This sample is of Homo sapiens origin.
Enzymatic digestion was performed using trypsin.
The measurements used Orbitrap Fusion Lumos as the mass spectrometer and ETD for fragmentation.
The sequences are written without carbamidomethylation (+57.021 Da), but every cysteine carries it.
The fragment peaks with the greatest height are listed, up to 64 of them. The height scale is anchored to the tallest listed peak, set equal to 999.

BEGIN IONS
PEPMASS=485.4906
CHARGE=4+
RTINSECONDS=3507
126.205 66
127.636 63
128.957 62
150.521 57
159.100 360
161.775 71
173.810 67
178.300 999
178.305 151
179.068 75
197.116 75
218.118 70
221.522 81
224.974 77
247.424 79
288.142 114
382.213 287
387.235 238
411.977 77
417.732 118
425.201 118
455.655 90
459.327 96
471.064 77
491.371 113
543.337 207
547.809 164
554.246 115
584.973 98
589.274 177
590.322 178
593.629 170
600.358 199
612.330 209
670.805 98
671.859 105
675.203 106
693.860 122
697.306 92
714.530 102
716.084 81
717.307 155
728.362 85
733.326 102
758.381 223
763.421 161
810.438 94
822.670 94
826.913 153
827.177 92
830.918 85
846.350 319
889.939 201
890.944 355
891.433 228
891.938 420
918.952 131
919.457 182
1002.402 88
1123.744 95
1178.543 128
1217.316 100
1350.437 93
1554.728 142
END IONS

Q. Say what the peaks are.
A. 733.33 y5+; 159.10 z1+; 288.14 z2+; 425.20 z3+; 554.25 z4+; 717.31 z5+; 846.35 z6+; 589.27 z9++; 670.81 z10++; 889.94 z14++; 593.63 z14+++; 387.24 c4+; 543.34 c5+; 600.36 c6+; 763.42 c7+; 382.21 c7++; 417.73 c8++; 547.81 c10++; 612.33 c11++; 693.86 c12++; 758.38 c13++; 826.91 c14++; 891.43 c15++; 1178.54 z9+H+; 1554.73 z12+H+; 891.94 c15++ isotope

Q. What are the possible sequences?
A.
1. SGKPRGYAFIEYEHER | confident, 99%